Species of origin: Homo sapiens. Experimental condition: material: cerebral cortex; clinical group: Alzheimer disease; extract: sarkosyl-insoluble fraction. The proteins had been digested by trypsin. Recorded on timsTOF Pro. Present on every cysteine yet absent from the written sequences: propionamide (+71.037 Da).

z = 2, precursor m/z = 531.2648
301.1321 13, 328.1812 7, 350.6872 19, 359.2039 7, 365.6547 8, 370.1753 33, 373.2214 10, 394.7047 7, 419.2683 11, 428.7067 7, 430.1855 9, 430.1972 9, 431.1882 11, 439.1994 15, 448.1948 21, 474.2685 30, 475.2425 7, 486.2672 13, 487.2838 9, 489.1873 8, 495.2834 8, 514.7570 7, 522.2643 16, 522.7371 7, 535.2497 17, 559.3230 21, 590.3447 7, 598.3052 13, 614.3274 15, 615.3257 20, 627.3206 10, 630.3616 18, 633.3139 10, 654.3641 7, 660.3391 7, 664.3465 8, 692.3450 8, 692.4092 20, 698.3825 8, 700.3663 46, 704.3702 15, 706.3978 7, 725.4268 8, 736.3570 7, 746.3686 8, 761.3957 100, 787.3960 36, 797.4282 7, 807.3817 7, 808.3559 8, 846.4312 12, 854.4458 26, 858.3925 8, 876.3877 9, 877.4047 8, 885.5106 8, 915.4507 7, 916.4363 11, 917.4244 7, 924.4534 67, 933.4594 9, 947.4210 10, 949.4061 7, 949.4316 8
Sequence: HYFQVPDR, probability 95%
Chemical formula: C49H68N14O13
Monoisotopic mass: 1060.5090 Da
Mass error: +5.7 ppm
Matched intensity: 33%
Bond coverage: 4 of 7
Protein: N-acetyl-D-glucosamine kinase (NAGK, Q9UJ70)
Observed mass: 1060.515 Da
Specificity: one end was not made by the enzyme
Stretches of unproven order: V5-R8
Identified fragments:
301.1321	b2
370.1753	y3-NH3
430.1855	b3-H2O
439.1994	int YFQ
448.1948	b3
486.2672	y4
522.2643	precursor-H2O²⁺
614.3274	y5
761.3957	y6
924.4534	y7